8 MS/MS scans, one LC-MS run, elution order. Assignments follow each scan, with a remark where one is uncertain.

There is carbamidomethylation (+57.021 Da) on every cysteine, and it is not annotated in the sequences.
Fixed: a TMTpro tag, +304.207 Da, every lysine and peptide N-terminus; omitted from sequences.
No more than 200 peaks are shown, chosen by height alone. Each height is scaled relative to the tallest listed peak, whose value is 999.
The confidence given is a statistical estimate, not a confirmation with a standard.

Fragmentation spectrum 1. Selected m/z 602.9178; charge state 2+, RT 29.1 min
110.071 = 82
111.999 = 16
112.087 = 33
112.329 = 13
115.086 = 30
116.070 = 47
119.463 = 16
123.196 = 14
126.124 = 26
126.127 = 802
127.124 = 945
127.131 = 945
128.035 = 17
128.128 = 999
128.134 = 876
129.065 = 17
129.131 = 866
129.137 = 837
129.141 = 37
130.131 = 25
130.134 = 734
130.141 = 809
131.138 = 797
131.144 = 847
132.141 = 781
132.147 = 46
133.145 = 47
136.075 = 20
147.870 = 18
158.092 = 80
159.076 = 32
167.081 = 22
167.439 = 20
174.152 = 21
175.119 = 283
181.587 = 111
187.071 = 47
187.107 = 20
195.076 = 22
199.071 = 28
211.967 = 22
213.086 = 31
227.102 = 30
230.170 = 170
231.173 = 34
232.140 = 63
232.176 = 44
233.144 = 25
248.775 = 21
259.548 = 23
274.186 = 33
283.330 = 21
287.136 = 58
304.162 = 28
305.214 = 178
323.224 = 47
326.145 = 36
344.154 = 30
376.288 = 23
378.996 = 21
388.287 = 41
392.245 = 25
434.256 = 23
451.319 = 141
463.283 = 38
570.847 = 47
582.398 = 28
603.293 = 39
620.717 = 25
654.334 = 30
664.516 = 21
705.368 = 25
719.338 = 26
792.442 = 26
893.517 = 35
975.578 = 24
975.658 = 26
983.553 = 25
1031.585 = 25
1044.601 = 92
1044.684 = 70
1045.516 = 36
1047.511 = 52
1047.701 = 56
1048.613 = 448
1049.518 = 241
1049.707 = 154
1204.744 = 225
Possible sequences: none found

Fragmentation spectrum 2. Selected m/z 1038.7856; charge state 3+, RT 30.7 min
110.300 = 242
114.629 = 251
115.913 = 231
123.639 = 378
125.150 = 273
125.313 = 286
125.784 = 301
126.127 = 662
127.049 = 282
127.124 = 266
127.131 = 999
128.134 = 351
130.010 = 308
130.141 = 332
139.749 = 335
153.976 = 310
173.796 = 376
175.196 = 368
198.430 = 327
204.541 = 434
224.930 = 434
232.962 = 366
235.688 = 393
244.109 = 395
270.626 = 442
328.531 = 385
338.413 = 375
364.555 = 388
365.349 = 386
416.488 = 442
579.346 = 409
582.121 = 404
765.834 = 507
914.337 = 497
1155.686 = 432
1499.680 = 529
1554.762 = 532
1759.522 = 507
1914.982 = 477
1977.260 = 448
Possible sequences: no reliable match

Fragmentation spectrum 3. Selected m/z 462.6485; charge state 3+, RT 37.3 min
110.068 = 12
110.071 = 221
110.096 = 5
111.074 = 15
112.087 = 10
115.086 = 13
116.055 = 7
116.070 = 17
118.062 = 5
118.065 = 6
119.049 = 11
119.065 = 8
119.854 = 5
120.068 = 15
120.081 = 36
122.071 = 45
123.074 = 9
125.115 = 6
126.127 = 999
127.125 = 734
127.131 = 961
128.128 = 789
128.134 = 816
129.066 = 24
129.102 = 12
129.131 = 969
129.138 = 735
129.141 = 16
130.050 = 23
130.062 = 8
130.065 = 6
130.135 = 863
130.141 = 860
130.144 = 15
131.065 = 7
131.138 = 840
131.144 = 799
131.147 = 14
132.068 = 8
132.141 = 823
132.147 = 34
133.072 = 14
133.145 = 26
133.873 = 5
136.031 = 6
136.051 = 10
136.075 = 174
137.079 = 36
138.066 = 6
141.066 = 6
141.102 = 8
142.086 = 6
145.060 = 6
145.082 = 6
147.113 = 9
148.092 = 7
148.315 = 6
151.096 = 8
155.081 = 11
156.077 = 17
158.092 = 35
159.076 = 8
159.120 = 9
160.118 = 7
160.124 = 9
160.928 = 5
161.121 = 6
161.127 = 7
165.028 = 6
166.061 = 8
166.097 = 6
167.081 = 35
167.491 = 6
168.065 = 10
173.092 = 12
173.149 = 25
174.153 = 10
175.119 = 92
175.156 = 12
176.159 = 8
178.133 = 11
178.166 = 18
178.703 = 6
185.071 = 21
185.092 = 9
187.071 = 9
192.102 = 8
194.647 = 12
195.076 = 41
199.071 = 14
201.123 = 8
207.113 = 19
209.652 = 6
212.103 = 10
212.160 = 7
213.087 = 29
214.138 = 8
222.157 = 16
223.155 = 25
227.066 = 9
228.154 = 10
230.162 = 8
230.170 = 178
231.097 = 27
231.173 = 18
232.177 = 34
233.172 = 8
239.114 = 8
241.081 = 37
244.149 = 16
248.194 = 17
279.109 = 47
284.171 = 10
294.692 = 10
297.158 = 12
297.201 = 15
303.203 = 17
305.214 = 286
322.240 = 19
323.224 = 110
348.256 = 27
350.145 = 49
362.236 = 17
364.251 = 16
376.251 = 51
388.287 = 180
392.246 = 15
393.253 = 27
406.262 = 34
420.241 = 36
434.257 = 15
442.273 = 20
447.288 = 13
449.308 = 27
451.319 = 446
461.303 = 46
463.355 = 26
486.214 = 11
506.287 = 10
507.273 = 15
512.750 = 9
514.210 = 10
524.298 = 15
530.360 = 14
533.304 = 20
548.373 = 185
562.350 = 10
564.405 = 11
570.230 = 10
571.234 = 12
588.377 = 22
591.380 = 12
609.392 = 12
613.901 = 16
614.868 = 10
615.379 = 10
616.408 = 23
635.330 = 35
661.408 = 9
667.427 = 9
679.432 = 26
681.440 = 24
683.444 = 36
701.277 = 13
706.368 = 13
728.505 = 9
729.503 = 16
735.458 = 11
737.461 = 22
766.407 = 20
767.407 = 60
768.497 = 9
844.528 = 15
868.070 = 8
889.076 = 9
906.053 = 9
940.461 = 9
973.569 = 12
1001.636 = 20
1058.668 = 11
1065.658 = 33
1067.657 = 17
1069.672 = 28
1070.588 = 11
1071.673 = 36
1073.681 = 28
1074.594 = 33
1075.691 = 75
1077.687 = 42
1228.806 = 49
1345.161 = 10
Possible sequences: unidentified

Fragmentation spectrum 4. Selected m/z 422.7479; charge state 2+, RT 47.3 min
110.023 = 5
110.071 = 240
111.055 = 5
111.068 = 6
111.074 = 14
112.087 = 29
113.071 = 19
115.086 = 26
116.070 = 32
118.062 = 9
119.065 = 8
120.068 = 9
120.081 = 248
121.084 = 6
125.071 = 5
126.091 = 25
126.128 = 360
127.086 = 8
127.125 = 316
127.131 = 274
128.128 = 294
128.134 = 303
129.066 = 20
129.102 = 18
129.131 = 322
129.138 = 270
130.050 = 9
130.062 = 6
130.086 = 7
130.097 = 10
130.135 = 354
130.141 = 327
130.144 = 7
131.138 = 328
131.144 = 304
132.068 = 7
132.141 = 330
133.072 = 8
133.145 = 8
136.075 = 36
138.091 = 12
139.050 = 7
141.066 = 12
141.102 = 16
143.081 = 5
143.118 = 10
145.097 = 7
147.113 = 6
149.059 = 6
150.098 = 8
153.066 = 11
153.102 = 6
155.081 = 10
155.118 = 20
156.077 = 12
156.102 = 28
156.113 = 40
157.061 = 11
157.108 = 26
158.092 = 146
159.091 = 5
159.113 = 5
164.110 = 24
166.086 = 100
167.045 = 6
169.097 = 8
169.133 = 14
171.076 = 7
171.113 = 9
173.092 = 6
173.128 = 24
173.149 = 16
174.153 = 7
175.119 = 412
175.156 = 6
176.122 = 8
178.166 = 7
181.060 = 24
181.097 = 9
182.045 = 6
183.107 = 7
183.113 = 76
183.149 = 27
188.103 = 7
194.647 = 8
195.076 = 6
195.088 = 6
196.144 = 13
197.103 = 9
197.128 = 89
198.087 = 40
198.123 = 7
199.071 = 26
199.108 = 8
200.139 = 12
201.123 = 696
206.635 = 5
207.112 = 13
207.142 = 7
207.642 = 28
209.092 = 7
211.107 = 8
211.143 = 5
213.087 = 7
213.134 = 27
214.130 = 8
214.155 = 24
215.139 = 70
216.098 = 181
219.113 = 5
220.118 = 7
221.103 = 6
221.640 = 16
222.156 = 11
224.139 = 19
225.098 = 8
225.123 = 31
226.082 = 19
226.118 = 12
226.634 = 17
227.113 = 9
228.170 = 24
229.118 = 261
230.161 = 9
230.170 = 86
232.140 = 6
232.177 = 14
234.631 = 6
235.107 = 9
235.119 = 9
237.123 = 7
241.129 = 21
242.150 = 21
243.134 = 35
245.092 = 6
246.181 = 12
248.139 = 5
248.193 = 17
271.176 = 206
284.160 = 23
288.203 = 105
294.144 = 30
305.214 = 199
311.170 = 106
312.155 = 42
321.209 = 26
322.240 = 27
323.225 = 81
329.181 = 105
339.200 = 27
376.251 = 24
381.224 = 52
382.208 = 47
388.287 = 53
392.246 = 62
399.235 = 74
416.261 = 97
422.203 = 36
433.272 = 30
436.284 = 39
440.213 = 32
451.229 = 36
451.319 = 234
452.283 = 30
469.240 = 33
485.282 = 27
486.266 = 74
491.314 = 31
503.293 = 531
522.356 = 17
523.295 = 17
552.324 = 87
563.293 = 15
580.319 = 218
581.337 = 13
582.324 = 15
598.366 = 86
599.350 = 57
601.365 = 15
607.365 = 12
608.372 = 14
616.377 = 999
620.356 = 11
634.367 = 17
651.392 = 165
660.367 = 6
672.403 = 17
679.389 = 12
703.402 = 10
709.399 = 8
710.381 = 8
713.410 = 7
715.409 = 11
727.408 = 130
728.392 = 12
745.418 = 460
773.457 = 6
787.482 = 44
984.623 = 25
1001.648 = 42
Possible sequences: unidentified

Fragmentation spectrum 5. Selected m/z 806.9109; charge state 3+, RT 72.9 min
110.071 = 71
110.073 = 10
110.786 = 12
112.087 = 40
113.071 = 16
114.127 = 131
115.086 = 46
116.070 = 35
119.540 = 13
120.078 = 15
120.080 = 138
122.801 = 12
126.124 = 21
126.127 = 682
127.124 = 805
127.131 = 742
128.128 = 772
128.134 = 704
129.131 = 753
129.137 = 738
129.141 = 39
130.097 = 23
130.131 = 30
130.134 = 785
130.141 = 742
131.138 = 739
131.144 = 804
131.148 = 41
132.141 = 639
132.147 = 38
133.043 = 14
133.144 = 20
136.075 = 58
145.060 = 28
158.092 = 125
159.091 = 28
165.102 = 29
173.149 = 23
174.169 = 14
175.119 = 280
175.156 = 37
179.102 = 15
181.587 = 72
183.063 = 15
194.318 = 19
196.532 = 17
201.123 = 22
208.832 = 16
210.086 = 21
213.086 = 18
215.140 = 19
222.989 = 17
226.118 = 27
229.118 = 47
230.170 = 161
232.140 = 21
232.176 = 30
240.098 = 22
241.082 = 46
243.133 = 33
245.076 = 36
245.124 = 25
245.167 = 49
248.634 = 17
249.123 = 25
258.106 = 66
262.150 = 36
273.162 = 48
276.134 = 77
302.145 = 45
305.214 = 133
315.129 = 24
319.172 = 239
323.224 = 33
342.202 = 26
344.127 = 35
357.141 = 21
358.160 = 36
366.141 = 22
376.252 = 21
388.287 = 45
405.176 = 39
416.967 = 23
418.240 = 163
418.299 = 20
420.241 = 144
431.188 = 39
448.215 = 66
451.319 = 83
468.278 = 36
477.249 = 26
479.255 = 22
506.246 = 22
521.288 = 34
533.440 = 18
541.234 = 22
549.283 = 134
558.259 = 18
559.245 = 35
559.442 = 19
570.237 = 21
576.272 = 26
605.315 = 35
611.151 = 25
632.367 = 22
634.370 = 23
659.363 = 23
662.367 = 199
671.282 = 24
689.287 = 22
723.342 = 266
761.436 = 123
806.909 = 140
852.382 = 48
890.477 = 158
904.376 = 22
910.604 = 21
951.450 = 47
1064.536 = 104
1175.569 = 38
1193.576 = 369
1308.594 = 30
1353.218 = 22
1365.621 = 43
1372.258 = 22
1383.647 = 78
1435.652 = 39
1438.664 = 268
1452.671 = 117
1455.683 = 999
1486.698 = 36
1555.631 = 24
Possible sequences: none found
A peptide near this m/z would explain some peaks: DELVEFQEGSR/2 at m/z 806.91, with 175.119 [y1]; 262.150 [y2]; 319.172 [y3]; 448.215 [y4]; 549.283 [b2]; 576.272 [y5]; 662.367 [b3]; 723.342 [y6]; 761.436 [b4]; 852.382 [y7]; 890.477 [b5]; 951.450 [y8]; 1064.536 [y9]; 1193.576 [y10]

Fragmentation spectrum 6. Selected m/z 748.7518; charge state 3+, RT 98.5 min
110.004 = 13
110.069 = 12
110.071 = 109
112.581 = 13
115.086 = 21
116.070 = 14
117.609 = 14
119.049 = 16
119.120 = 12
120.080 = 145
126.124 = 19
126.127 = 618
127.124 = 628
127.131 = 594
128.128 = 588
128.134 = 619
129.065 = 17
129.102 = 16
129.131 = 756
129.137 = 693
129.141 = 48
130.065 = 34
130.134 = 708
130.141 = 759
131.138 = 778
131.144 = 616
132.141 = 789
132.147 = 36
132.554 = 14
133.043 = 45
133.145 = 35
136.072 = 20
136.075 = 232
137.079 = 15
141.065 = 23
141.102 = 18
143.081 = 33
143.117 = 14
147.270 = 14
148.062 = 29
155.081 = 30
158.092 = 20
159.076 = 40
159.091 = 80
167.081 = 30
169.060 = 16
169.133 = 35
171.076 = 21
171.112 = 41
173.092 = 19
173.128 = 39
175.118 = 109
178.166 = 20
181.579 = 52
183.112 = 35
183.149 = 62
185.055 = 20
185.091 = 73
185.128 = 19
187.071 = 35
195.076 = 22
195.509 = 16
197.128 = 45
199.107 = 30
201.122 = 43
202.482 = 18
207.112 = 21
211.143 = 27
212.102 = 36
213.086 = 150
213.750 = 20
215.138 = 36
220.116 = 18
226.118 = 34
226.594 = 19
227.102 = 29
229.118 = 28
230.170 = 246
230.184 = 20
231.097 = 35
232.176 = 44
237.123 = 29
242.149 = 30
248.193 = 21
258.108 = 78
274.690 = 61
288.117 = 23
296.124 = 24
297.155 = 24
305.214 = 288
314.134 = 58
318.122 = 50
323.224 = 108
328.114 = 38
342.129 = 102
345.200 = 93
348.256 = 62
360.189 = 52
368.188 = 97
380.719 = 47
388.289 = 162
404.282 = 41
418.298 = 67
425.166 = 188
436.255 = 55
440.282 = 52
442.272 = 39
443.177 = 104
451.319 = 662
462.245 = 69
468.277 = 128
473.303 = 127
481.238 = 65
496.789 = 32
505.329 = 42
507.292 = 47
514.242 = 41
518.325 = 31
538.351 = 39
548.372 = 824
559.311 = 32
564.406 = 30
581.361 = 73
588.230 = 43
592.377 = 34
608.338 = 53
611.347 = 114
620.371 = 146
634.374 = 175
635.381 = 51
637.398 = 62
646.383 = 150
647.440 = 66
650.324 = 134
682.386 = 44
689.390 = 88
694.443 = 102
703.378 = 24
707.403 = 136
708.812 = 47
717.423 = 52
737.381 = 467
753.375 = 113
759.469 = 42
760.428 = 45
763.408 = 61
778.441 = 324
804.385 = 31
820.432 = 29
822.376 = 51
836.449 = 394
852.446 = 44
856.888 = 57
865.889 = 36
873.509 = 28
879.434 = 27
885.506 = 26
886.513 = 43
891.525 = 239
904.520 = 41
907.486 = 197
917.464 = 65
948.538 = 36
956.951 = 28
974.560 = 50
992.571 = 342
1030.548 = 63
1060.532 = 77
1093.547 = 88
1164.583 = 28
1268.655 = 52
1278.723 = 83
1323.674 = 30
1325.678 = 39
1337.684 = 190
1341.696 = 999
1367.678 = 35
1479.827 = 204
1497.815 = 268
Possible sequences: unknown

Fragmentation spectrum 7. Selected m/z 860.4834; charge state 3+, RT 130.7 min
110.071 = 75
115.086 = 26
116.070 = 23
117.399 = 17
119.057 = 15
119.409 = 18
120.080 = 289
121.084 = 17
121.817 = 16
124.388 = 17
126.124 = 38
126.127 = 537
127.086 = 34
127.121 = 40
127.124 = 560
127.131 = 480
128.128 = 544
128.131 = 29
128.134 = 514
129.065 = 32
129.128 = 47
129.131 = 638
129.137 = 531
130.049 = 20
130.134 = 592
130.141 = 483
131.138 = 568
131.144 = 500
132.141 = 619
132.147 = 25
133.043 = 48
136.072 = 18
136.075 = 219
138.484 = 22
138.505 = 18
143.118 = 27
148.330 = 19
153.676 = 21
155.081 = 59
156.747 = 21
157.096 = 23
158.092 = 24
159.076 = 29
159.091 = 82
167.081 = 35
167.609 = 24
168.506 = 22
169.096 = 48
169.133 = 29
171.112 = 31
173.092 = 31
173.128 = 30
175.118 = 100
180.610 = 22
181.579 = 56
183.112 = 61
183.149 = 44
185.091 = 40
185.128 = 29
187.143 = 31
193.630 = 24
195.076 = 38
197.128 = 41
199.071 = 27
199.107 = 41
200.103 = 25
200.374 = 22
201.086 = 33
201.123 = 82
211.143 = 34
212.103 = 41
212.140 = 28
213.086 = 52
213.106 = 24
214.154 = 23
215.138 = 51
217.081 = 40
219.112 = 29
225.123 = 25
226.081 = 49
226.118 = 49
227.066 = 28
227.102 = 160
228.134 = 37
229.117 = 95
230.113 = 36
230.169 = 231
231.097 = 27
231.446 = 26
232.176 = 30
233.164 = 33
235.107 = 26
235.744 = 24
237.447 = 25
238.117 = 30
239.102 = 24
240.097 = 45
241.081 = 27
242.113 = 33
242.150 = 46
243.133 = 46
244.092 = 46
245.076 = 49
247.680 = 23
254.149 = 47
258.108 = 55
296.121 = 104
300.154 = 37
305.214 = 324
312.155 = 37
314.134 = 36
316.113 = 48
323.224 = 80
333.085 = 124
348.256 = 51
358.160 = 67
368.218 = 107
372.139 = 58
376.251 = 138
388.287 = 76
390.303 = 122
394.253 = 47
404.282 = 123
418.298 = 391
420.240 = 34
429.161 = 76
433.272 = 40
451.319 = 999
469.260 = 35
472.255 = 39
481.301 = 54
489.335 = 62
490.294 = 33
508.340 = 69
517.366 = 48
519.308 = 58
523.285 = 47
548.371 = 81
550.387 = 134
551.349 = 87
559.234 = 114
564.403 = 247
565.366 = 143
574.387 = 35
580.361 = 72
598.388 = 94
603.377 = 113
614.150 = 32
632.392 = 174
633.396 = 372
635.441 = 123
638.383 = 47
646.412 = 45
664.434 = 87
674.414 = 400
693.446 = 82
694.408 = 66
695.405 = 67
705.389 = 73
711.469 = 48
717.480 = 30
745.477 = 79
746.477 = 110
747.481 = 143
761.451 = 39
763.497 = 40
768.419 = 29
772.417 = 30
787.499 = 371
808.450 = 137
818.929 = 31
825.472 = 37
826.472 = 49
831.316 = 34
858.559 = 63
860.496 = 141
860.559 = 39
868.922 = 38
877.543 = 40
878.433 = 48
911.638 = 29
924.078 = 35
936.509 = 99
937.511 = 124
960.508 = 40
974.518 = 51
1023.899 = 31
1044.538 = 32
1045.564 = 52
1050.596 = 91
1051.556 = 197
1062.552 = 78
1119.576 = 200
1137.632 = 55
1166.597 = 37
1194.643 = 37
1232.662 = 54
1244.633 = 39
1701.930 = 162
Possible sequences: none found

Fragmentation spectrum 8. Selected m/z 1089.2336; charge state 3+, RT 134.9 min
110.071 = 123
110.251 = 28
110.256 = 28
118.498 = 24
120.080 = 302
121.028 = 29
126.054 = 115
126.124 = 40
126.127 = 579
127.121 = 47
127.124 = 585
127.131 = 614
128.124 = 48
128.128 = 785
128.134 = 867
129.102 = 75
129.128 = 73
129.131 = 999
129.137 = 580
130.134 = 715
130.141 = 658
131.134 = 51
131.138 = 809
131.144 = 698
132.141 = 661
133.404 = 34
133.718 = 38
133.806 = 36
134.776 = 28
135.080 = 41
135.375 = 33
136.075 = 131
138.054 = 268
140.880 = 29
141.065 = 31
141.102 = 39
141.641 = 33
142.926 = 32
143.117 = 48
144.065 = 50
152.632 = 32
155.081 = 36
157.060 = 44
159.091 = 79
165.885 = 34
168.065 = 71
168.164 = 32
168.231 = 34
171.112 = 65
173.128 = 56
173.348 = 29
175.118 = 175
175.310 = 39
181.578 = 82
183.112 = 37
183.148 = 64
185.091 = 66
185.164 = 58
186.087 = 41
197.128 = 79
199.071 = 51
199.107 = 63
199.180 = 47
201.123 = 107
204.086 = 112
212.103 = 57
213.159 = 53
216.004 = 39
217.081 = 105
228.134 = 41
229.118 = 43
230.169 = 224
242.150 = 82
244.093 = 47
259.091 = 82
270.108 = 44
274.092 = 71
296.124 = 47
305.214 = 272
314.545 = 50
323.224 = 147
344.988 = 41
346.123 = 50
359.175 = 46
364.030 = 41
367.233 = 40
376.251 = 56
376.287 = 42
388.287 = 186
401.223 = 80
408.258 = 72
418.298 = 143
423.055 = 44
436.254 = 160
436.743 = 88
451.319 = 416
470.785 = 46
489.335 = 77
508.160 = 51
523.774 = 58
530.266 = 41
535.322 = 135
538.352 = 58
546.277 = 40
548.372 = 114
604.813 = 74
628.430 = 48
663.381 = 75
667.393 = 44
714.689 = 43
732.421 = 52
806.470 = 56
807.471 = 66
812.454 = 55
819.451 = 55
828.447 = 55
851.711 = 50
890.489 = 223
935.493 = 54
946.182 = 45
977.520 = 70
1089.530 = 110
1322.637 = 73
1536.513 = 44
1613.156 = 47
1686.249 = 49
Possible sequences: unassigned

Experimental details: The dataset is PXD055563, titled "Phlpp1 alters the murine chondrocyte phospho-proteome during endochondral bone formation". The biological source of the sample is Mus musculus. Conditions of this sample: material: chondrocytes; extract: total protein (unenriched); fraction: 09. The digesting enzyme was trypsin. Instrument = Orbitrap Fusion Lumos.